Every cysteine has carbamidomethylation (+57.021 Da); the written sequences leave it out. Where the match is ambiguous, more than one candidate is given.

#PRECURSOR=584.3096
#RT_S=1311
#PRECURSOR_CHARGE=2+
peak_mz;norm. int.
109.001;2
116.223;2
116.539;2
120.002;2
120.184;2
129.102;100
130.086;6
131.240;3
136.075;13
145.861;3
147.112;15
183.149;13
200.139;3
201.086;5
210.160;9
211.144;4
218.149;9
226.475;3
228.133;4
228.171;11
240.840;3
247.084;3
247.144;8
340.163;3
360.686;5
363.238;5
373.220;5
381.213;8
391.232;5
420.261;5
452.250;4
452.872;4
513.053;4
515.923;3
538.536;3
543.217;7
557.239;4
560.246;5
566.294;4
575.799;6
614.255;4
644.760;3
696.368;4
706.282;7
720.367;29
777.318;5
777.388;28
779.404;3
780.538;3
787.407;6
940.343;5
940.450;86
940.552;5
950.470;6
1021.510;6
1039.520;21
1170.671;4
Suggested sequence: KVYGPGNAYAK 0.99
PTMs: none
Chemical formula: C54H82N14O15
Calculated monoisotopic mass: 1166.6084 Da
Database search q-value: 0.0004
From protein: Outer membrane protein beta-barrel domain-containing protein (Fjoh_1517, A5FJR6)
Organism: Flavobacterium johnsoniae
Precursor neutral mass: 1166.605 Da
Termini: one end was not made by the enzyme
Stretches of unproven order: P5-G6
Labelled peaks: 129.10 [y1-H2O], 130.09 [y1-NH3], 136.08 [immonium Y], 147.11 [y1], 200.14 [y2-H2O], 210.16 [b2-H2O], 211.14 [b2-NH3], 218.15 [y2], 228.17 [b2], 340.16 [internal-PGNA], 360.69 [y7++], 363.24 [a3], 373.22 [b3-H2O], 381.21 [y3], 391.23 [b3], 452.25 [y4], 566.29 [y5], 575.80 [parent-NH3++], 720.37 [y7], 777.39 [y8], 787.41 [b8], 940.45 [y9], 950.47 [b9], 1021.51 [b10], 1039.52 [y10]

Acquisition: The material is from Flavobacterium johnsoniae UW101. Conditions of this sample: strain: UW101; extract: SDS-PAGE gel bands, trypsin digest. Digest: trypsin. For these measurements the instrument was Orbitrap Fusion Lumos.